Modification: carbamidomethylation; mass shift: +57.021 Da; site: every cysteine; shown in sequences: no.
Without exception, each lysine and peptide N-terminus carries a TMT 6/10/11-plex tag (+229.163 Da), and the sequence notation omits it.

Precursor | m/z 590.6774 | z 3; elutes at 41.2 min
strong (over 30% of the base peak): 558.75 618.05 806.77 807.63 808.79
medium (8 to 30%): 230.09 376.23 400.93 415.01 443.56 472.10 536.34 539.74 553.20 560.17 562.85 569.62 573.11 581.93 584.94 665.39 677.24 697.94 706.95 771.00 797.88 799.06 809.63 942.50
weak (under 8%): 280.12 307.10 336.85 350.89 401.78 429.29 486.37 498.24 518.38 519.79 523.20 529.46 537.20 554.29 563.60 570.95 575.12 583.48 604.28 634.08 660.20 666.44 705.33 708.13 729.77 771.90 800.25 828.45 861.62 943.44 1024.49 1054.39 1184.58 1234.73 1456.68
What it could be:
#1 KLQGGYECK, probability 0.99
Error: -0.6 ppm
Matched intensity: 24%
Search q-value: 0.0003
Source protein: Zinc fingers and homeoboxes protein 2 (ZHX2, Q9Y6X8)
Protein positions: 73-81
Interpreted peaks:
- 350.89: b2++
- 376.23: y1
- 415.01: b3++ or y4++
- 443.56: b4++ or y5++
- 472.10: b5++ or y6++
- 518.38: y2-H2O
- 536.34: y2
- 537.20: y2 iso1
- 553.20: b6++
- 583.48: y8-H2O++
- 584.94: prec-H2O+++
- 618.05: b7++
- 665.39: y3
- 697.94: b8++
- 942.50: y6 or b5
- 1234.73: b7

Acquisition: The sample was taken from Homo sapiens. Sample conditions: fraction: 18. The peptides come from proteins digested with trypsin. Acquisition: CID on Orbitrap Fusion Lumos. Fragment tolerance: 0.5 m/z.